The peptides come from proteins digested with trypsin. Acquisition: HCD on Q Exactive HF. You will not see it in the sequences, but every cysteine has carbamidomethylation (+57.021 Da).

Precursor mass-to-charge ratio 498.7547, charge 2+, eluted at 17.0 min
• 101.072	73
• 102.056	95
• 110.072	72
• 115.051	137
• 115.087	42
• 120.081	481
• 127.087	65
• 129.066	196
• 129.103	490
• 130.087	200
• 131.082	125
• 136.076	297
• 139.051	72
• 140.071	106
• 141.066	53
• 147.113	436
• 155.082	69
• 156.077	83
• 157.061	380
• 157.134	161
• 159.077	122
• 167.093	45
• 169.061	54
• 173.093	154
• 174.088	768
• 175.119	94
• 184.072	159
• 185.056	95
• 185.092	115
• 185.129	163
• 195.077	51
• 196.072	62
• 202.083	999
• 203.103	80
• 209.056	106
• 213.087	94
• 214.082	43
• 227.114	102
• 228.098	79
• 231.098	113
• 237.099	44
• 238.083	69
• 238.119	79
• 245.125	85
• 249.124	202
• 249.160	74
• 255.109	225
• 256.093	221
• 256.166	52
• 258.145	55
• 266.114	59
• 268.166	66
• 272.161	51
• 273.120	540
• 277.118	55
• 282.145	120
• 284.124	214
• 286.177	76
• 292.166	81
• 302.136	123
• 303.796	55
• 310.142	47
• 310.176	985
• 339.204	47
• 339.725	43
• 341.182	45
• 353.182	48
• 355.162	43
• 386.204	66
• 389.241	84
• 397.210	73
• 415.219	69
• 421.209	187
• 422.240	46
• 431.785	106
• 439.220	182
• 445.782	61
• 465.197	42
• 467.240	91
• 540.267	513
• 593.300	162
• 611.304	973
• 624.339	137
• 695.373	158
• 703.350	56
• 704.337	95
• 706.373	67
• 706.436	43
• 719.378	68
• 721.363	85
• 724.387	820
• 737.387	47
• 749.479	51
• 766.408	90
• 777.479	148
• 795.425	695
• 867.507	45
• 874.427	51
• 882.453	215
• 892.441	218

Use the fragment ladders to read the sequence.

From precursor m/z 498.7547 and charge 2+, the neutral mass comes to 995.495 Da.

y series, C-terminal end first, starting from the mass of water plus a proton (19.018):
y1 147.113: +128.095 = K
y2 310.176: +163.063 = Y
y3 439.220: +129.044 = E
y4 540.267: +101.047 = T
y5 611.304: +71.037 = A
y6 724.387: +113.083 = L/I
y7 795.425: +71.038 = A
y8 882.453: +87.028 = S
How far from the last y ion to MH+? 114.05 = N

Reading the b ions from the N-terminus, with a proton (1.007) as the start:
b2 202.083: +201.076 = a mass that would fit N + S
b3 273.120: +71.037 = A
b4 386.204: +113.084 = L/I

This spectrum was matched to NSALATEYK, which has a computed mass of 995.492 Da. Note that the steps do not separate L from I.

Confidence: 99%
Fragment assignments: imm. E (102.06), y1-H2O (129.10), y1-NH3 (130.09), internal SA-CO (131.08), imm. Y (136.08), internal SA-H2O (141.07), y1 (147.11), internal AT-H2O (155.08), internal AL-CO (157.13), internal SA (159.08), internal AT (173.09), a2 (174.09), b2-H2O (184.07), b2-NH3 (185.06), internal AL (185.13), b2 (202.08), internal TE-CO (203.10), internal TE-H2O (213.09), internal TE (231.10), a3 (245.13), b3-H2O (255.11), b3-NH3 (256.09), internal ALA (256.17), internal LAT-H2O (268.17), internal SAL (272.16), b3 (273.12), internal ATE-H2O (284.12), internal LAT (286.18), y2-H2O (292.17), internal ATE (302.14), y2 (310.18), b4 (386.20), internal LATE (415.22), y3-H2O (421.21), y3 (439.22), internal ATEY (465.20), y4 (540.27), y5-H2O (593.30), y5 (611.30), y6-H2O (706.37), y6 (724.39), y7 (795.43), y8 (882.45)